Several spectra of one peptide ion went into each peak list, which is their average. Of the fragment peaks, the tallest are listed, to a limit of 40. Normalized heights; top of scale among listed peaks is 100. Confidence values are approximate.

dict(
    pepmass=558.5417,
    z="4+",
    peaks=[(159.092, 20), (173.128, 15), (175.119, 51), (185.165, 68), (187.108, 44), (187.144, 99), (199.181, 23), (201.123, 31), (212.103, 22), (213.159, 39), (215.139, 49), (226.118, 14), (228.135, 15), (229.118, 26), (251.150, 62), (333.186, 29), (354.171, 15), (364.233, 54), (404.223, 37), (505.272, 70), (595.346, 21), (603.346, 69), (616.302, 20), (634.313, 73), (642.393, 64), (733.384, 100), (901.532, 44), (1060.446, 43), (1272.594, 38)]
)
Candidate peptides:
#1 LVDQSLRC[+57.0215]DANIIVETASAR: 90%
Formula: C92H159N29O33S
Calculated monoisotopic mass: 2230.1376 Da
Backbone bonds with an ion: 8 of 19
Source protein: Glutamate synthase [NADPH] large chain (gltB, P09831)
Protein positions: 638-657
Order not shown by the fragments: L1-V2, D3-N11, S18-A19
Fragment matches: 733.384: y7, 634.313: y6, 505.272: y5, 185.165: a2, 175.119: y1, 213.159: b2, 1272.594: b11, 404.223: y4, 201.123: SL internal, 333.186: y3, 229.118: VE internal, 616.302: y6-H2O, 228.135: NI internal, 173.128: SL-CO internal

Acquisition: Taxonomy: Escherichia coli. Method used for fragmentation: HCD.